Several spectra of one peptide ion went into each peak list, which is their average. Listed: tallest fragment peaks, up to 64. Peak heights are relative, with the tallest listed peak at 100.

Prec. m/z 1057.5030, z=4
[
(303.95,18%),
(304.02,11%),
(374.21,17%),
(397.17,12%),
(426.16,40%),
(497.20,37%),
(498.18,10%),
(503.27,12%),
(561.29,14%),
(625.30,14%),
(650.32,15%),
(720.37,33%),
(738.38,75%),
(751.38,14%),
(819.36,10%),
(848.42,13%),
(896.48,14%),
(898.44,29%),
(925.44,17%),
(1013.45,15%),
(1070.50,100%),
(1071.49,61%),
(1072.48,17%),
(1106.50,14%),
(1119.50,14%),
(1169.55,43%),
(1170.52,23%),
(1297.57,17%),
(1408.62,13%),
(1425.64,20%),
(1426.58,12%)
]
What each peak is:
| m/z | ion |
|---|---|
| 374.21 | y4 |
| 503.27 | y5 |
| 650.32 | y6 |
| 751.38 | y7 |
| 898.44 | y8 |
| 1013.45 | y9 |
| 1070.50 | y10 |
| 1169.55 | y11 |
| 1297.57 | y12 |
| 1425.64 | y13 |
| 1071.49 | b20^2 |
| 1408.62 | y13-17 |
| 896.48 | y17-18^2 |
| 1119.50 | b21-17^2 |
ID: QTTTPGTGYVEDGYDQRNTGIYLTGLQQVGDFTFEGAAR
Confidence: probable, 90%
Backbone bonds with an ion: 11 of 38
Residues whose order the peaks leave open: Q1-G20, I21-L26, G36-R39

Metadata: Material from Escherichia coli was analysed. Fragmented by HCD.